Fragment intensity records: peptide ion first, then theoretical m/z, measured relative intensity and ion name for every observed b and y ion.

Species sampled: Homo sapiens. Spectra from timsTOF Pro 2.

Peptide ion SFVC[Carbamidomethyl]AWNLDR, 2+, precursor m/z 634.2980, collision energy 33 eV
235.108 73 b2
334.176 60 b3
517.273 100 y4
703.352 45 y5
774.389 27 y6
934.420 80 y7
1033.488 33 y8

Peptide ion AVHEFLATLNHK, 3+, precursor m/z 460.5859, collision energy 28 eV
284.172 37 y2
308.172 64 b3
349.187 58 b6++
398.215 52 y3
437.214 69 b4
511.299 88 y4
584.283 89 b5
605.322 41 y10++
612.346 100 y5
683.383 88 y6
697.367 37 b6
768.404 39 b7
796.468 42 y7
943.536 40 y8
1072.579 41 y9

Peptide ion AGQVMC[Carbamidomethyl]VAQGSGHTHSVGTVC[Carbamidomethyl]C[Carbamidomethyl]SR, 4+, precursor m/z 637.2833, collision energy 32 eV
257.124 65 b3
422.182 31 y3
487.233 65 b5
582.212 50 y4
632.282 50 y11++
647.264 100 b6
746.332 39 b7
801.349 43 y15++
865.378 35 y16++
900.897 54 y17++
1025.450 28 y9

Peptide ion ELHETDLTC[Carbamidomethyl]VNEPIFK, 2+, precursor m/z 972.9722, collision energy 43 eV
380.193 78 b3
407.265 98 y3
504.318 41 y4
509.235 100 b4
610.283 92 b5
725.310 43 b6
846.472 51 y7
1107.550 38 y9
1436.709 57 y12
1651.763 41 b14

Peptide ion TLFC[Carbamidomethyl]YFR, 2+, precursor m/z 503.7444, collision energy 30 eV
215.139 33 b2
322.187 32 y2
362.207 34 b3
485.251 100 y3
645.281 74 y4
792.350 64 y5
905.434 33 y6

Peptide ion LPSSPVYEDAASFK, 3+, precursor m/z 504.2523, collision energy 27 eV
294.181 51 y2
385.208 36 b4
452.250 100 y4
482.261 68 b5
581.329 21 b6
638.314 78 y6
744.393 34 b7
767.357 50 y7
930.420 71 y8

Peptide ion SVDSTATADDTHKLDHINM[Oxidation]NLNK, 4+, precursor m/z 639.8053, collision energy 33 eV
261.156 55 y2
302.135 92 b3
389.167 44 b4
488.283 9 y4
490.214 74 b5
500.256 70 y8++
557.769 68 y9++
635.318 63 y5
662.299 31 b7
665.299 29 b13++
678.359 100 y11++
733.336 58 b8
746.888 41 y12++
749.361 58 y6
797.412 56 y13++
854.925 39 y14++
862.445 53 y7
912.439 47 y15++
947.957 32 y16++
961.448 25 b18++
998.481 39 y17++
999.504 4 y8
1034.000 55 y18++
1084.524 9 y19++
1114.531 29 y9

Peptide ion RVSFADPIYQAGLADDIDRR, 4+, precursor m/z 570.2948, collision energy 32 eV
280.169 18 y4++
331.220 29 y2
343.209 30 b3
387.201 40 b7++
487.257 33 y8++
490.277 69 b4
515.767 34 y9++
551.286 38 y10++
559.331 20 y4
561.314 35 b5
615.315 100 y11++
674.358 36 y5
676.341 90 b6
696.847 42 y12++
745.394 30 b14++
753.389 21 y13++
773.394 45 b7
789.385 11 y6
801.915 11 y14++
859.429 35 y15++
860.420 18 b16++
860.422 22 y7
886.478 19 b8
1049.542 17 b9
1101.565 35 y10

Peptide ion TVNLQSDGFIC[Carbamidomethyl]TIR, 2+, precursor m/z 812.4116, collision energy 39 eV
315.166 93 b3
389.251 100 y3
428.250 86 b4
549.281 90 y4
556.309 30 b5
643.341 80 b6
662.365 95 y5
758.368 52 b7
809.434 19 y6
815.389 24 b8
866.455 74 y7
962.458 57 b9
981.482 26 y8
1068.514 23 y9
1075.542 52 b10
1196.573 36 y10
1235.573 41 b11
1309.657 47 y11
1423.700 33 y12

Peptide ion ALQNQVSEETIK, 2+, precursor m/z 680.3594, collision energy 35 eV
260.197 62 y2
313.187 33 b3
361.245 36 y3
490.287 36 y4
619.330 55 y5
654.357 81 b6
706.362 84 y6
805.430 62 y7
933.489 49 y8
1047.532 100 y9
1175.590 32 y10

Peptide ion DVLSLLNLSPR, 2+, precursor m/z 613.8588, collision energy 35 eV
215.103 95 b2
328.187 71 b3
415.219 56 b4
472.288 80 y4
528.303 86 b5
586.331 93 y5
699.415 82 y6
812.499 46 y7
899.531 100 y8
1012.615 62 y9

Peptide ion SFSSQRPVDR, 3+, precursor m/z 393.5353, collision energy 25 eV
347.169 7 b6++
385.717 61 y6++
389.214 100 y3
429.233 71 y7++
445.230 77 b8++
472.749 93 y8++
486.267 44 y4
502.743 59 b9++